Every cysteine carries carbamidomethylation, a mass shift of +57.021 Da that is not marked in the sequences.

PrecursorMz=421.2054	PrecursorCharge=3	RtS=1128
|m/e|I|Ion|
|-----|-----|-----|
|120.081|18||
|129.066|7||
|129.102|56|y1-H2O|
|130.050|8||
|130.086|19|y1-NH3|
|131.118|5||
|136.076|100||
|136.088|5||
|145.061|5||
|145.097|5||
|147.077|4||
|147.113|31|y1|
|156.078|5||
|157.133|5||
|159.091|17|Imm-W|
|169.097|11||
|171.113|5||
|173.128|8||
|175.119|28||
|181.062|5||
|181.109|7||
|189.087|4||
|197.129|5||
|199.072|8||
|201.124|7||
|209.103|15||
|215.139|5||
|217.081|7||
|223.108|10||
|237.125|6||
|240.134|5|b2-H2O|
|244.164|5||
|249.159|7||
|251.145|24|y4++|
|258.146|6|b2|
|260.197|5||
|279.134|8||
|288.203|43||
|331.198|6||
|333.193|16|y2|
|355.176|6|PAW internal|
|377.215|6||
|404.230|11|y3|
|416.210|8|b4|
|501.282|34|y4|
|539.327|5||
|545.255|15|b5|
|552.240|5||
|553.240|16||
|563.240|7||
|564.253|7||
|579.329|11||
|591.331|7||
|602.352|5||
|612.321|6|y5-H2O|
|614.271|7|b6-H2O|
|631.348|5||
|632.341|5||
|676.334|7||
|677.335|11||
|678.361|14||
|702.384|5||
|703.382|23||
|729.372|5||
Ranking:
* KESAESEPAWK (very high)
Mods: none
Precursor mass error: -3.4 ppm
Intensity explained: 34%
Backbone bonds with an ion: 7 of 10
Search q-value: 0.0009
Precursor neutral mass: 1260.594 Da
Order not shown by the fragments: K1-E2, S3-A4, S6-E7

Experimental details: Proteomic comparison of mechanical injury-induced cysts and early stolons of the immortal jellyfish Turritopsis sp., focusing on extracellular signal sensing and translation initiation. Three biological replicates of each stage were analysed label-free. Recorded for this sample: organism: Turritopsis sp; material: early stolon; treatment: mechanical injury. Peptides were generated by digestion with trypsin. Fragmentation by HCD; spectra measured on LTQ Orbitrap.